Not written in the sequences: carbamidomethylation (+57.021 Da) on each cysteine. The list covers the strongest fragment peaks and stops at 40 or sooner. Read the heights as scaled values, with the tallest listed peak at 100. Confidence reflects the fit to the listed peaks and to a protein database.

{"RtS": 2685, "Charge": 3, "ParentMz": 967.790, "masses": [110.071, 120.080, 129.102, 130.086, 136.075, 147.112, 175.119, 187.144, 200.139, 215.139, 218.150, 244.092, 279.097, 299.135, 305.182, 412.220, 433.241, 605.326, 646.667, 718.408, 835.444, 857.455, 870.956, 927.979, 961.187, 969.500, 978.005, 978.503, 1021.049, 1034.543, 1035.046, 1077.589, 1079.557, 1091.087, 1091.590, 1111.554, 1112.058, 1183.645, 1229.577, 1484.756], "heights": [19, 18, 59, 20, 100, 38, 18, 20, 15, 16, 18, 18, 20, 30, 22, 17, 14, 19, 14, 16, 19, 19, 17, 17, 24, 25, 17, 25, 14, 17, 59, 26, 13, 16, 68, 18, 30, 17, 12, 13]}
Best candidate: GDYDQTPSNLYVM[Oxidation]DNDKVEDVLNIK
Chance of being right: 0.60
Other contenders: none close
Ion assignments: 129.102 y1-H2O+ | 130.086 y1-NH3+ | 136.075 Imm-Y | 147.112 y1+ | 1079.557 y19-CH4SO++ | 1111.554 y19++ | 1112.058 y19++ isotope | 1484.756 y13-CH4SO+

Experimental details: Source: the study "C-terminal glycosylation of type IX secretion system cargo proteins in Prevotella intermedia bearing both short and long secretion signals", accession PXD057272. The origin of the sample is Prevotella intermedia ATCC 25611 = DSM 20706. Experimental condition: strain: ATCC 25611; medium: brain-heart infusion and tryptic soy broth with hemin, vitamin K and cysteine; time: 24 h growth. The peptides result from digestion with trypsin. These spectra were measured on Orbitrap Fusion Lumos.